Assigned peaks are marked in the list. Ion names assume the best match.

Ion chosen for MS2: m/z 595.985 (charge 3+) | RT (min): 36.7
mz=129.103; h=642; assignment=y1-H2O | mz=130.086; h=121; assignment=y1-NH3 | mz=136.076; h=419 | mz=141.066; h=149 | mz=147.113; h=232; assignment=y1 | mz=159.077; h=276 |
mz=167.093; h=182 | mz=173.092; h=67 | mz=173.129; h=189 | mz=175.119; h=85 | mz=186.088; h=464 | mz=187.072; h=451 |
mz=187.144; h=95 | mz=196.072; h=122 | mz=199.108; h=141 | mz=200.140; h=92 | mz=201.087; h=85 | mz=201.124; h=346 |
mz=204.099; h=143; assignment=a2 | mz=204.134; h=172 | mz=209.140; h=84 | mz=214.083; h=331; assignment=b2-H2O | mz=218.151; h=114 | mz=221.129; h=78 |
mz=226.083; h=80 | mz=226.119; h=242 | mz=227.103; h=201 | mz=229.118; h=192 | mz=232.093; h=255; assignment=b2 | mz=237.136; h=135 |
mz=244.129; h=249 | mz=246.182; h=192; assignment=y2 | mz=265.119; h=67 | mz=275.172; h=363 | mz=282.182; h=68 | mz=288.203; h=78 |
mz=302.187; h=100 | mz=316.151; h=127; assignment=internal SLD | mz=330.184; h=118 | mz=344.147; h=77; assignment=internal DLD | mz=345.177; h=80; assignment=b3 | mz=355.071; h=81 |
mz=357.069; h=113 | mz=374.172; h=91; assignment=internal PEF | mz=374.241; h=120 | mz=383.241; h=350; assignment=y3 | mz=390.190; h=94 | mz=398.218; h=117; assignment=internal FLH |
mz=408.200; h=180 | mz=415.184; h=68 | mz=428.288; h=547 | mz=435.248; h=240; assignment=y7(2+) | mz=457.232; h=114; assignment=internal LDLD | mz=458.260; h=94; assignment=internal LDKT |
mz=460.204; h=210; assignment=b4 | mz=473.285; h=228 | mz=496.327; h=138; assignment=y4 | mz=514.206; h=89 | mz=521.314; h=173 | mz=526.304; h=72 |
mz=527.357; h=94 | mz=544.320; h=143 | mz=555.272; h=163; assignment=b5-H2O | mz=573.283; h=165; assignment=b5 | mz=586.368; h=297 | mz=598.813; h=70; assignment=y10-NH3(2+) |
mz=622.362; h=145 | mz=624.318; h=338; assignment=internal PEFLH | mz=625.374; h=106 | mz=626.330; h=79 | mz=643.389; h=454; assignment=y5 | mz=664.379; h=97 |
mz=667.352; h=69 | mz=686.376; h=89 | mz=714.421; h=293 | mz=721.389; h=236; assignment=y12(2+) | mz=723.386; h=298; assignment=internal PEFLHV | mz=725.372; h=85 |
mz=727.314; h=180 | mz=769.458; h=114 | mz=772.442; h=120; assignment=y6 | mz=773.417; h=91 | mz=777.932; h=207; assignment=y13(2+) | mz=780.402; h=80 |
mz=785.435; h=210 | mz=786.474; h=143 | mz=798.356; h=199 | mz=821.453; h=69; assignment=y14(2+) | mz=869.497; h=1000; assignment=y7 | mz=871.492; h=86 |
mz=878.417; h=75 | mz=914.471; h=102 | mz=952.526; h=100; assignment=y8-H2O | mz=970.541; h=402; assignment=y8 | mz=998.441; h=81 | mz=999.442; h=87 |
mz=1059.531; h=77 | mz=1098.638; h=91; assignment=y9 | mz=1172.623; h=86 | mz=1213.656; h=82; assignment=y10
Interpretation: [+57.0215]-SSLDLDKTPEFLHVK
P(correct): 0.90
Modifications: carbamidomethylation on the N-terminus; Formula: C80H128N20O26; Explained intensity: 41%; Cleavages seen: 14 of 14; Order taken from the database: none

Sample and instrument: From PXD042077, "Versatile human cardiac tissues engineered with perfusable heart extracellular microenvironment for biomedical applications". This one is from Sus scrofa domesticus. Conditions of this sample: material: decellularized heart extracellular matrix hydrogel. Digest: trypsin. Mass spectrometer: Q Exactive HF. Fragmentation method: HCD.